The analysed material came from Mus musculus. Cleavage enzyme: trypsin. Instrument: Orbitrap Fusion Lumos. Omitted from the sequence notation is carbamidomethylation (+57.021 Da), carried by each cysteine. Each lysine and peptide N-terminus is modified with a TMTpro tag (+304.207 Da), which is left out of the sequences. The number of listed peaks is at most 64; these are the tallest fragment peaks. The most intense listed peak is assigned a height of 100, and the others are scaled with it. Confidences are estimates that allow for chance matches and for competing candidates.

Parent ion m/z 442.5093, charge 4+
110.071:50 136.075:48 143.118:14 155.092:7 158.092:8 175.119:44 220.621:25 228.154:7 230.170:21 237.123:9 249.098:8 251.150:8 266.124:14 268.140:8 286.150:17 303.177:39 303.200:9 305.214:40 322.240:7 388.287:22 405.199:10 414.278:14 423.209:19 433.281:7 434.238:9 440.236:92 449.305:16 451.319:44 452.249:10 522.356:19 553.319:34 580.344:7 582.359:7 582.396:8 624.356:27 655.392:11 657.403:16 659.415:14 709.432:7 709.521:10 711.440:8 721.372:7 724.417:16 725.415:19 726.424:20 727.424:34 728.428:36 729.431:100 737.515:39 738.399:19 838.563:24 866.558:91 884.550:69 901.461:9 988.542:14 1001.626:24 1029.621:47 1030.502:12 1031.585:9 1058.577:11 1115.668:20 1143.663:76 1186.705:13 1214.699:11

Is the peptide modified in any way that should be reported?
No modifications to list.

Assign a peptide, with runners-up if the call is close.
KEYNALHQR
How sure: 0.99

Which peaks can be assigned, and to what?
* 110.071 = imm H
* 136.075 = imm Y
* 158.092 = y1-NH3
* 175.119 = y1
* 220.621 = y3++
* 251.150 = internal LH
* 266.124 = internal HQ
* 286.150 = y2-NH3
* 303.177 = y2
* 305.214 = tag ion
* 423.209 = y3-NH3
* 440.236 = y3
* 553.319 = y4
* 624.356 = y5
* 655.392 = b6-H2O++
* 709.521 = a1
* 721.372 = y6-NH3
* 724.417 = b7-NH3++
* 737.515 = b1
* 738.399 = y6
* 838.563 = a2
* 866.558 = b2
* 901.461 = y7
* 1001.626 = a3
* 1029.621 = b3
* 1030.502 = y8
* 1115.668 = a4
* 1143.663 = b4
* 1186.705 = a5
* 1214.699 = b5